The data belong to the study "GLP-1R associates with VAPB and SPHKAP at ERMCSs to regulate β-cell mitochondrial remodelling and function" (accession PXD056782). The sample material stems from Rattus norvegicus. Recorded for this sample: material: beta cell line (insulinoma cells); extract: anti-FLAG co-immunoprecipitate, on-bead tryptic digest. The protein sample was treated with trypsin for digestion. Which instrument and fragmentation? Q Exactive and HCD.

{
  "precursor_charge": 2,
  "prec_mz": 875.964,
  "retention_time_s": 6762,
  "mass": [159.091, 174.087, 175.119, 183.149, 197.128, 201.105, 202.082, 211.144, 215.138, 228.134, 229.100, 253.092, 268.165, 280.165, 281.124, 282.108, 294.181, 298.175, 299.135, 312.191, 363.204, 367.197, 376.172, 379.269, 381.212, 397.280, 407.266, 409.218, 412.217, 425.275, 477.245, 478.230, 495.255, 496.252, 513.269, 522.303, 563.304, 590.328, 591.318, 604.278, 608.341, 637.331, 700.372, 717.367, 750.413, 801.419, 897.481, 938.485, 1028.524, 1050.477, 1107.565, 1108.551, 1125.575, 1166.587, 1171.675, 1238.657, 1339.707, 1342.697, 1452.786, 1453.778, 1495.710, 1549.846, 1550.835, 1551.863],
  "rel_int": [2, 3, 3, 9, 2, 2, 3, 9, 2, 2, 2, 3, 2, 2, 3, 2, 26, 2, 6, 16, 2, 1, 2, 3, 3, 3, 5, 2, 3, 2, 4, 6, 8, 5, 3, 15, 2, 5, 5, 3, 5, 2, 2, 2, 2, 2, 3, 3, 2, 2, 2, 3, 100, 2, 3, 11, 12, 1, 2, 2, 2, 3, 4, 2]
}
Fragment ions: 174.087 -> a2; 175.119 -> y1; 183.149 -> int(PL-CO); 197.128 -> int(LT-H2O); 201.105 -> int(PM-CO); 202.082 -> b2; 211.144 -> int(PL); 215.138 -> int(LT); 229.100 -> int(PM); 280.165 -> int(SPL-H2O); 281.124 -> b3-H2O; 282.108 -> b3-NH3; 294.181 -> int(PLT-H2O); 298.175 -> int(SPL); 299.135 -> b3; 312.191 -> int(PLT); 409.218 -> y3; 412.217 -> b4; 425.275 -> int(PLTI); 495.255 -> b5-H2O; 513.269 -> b5; 522.303 -> y4; 604.278 -> int(PMFLD); 608.341 -> b6-H2O; 637.331 -> y5; 717.367 -> int(PMFLDL); 750.413 -> y6; 897.481 -> y7; 1028.524 -> y8; 1107.565 -> y9-H2O; 1108.551 -> y9-NH3; 1125.575 -> y9; 1238.657 -> y10; 1339.707 -> y11; 1342.697 -> b12; 1452.786 -> y12; 1453.778 -> y12 iso1; 1549.846 -> y13
Best hit: NSPLTIPMFLDLFSR, 0.99
PTMs: none
Elemental formula: C81H127N19O22S
Calculated monoisotopic mass: 1749.9124 Da
Intensity explained: 79%
Cleavages seen: 12 of 14
Source protein: Myb-binding protein 1A (Mybbp1a, O35821)
Location: 987-1001
Precursor neutral mass: 1749.913 Da
Order not shown by the fragments: N1-S2, F13-S14